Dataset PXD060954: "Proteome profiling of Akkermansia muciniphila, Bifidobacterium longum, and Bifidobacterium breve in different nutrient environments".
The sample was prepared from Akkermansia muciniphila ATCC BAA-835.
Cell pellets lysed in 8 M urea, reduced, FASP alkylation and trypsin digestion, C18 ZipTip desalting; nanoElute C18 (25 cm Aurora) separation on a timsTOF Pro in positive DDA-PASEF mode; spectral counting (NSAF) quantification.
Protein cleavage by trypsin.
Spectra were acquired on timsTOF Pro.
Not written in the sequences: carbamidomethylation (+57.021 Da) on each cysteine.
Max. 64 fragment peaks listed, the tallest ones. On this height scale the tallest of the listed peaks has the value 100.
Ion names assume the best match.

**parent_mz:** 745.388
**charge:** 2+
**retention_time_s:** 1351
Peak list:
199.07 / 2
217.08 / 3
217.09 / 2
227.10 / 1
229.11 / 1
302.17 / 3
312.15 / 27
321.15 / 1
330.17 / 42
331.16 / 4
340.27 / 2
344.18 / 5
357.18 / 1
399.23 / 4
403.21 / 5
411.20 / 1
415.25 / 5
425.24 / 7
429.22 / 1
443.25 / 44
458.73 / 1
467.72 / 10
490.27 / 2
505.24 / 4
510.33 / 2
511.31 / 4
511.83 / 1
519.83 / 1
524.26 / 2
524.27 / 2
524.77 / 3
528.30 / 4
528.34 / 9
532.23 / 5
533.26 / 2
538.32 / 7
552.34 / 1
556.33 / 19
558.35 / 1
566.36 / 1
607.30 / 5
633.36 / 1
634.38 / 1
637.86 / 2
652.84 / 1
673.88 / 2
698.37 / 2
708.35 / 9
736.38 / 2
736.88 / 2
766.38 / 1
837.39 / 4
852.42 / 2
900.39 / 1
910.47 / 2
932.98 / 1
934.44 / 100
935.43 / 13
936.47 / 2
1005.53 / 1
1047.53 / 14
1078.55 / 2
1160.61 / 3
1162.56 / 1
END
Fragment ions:
- 199.07: b2-18
- 217.08: b2
- 227.10: int(PE)
- 302.17: a3
- 312.15: b3-18
- 330.17: b3
- 403.21: y3
- 415.25: a4
- 425.24: b4-18
- 443.25: b4
- 467.72: y8^2
- 528.34: a5
- 532.23: int(PETGF)
- 538.32: b5-18
- 556.33: b5
- 607.30: y5
- 708.35: y6
- 736.38: parent-18^2
- 736.88: parent-17^2
- 837.39: y7
- 934.44: y8
- 1047.53: y9
- 1160.61: y10
Proposed peptide: DTILLPETGFPMR
Reliability: 99%
Molecular formula: C67H108N16O20S | Bond coverage: 8 of 12 | Protein match: Isoleucine--tRNA ligase (ileS, B2UM84) | Organism: Akkermansia muciniphila